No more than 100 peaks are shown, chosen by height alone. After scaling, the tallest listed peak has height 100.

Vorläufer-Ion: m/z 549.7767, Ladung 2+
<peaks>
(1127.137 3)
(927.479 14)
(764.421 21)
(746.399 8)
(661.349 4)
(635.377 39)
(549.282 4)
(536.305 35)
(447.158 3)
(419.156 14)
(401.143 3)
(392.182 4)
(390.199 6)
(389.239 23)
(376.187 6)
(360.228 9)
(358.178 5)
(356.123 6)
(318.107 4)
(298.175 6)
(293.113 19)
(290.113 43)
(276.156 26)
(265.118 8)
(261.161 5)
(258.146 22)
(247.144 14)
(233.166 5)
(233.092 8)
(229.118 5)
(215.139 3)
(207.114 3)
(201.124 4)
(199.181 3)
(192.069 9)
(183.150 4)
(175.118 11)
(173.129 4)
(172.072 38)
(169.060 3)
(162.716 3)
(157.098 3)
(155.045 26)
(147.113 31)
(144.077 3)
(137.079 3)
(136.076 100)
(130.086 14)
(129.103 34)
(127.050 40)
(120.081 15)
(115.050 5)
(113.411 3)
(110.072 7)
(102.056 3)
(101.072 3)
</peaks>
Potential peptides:
  GNYEVFLEK [0.99]
Elemental formula: C51H75N11O16; Theoretical neutral mass: 1097.5393 Da; Error: -0.4 ppm; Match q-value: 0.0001; Protein: Uncharacterized ABC transporter ATP-binding protein YfmR (yfmR, O06476); Protein positions: 238-246; Residues whose order the peaks leave open: G1-N2
Fragment assignments:
- imm(E), 102.056
- imm(F), 120.081
- y1-H2O, 129.103
- y1-NH3, 130.086
- imm(Y), 136.076
- imm(Y) 13C, 137.079
- a2, 144.077
- y1, 147.113
- b2-NH3, 155.045
- b2, 172.072
- int. EV-CO, 201.124
- int. EV, 229.118
- int. FL-CO, 233.166
- int. VF, 247.144
- y2-H2O, 258.146
- int. FL, 261.161
- int. YE-CO, 265.118
- y2, 276.156
- int. YE, 293.113
- b3-NH3, 318.107
- int. EVF-H2O, 358.178
- int. VFL, 360.228
- int. EVF, 376.187
- y3, 389.239
- int. YEV, 392.182
- y4, 536.305
- y5, 635.377
- y6, 764.421
- y7, 927.479

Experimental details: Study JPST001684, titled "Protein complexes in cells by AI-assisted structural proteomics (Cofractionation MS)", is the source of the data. The sample is from Bacillus subtilis subsp. subtilis str. 168. Sample details: strain: 168. Proteins were digested with trypsin. Which instrument? Q Exactive.